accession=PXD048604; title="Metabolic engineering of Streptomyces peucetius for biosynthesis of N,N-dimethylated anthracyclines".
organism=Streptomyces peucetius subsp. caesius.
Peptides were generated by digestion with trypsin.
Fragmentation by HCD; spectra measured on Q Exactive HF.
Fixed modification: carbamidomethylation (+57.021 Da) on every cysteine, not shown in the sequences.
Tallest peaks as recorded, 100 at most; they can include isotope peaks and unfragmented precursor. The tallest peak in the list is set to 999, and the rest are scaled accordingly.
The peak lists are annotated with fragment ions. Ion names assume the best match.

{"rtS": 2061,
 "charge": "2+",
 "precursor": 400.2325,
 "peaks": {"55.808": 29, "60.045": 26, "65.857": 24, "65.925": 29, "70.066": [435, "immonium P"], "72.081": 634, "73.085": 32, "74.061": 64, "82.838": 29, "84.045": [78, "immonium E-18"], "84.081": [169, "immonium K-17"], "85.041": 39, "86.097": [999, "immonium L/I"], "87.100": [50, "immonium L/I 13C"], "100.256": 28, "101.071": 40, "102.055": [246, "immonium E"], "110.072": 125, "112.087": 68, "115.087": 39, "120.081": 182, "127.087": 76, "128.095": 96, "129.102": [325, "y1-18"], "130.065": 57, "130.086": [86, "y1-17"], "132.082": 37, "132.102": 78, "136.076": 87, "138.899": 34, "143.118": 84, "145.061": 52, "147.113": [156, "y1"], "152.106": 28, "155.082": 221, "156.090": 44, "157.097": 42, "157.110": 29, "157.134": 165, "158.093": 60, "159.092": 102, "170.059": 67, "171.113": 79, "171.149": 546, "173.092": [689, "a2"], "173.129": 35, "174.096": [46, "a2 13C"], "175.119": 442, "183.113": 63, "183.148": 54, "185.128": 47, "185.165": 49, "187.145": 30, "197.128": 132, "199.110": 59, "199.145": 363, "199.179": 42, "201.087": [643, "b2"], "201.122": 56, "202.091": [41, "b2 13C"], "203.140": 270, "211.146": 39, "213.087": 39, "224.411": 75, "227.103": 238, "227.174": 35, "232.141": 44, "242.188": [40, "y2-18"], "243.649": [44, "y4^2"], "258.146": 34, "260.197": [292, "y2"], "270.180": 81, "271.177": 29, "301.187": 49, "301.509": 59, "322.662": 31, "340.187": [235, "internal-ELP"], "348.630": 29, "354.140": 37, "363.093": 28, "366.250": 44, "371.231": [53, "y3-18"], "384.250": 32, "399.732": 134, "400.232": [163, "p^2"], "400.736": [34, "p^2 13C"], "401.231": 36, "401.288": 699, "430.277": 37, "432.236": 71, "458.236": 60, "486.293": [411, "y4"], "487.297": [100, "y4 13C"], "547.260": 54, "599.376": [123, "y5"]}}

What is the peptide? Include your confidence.
  AELPELK 85%

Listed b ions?
b2.

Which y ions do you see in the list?
y1, y2, y4 and y5.

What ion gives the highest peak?
Ion immonium L/I is the peak at m/z 86.097: the immonium ion of leucine or isoleucine.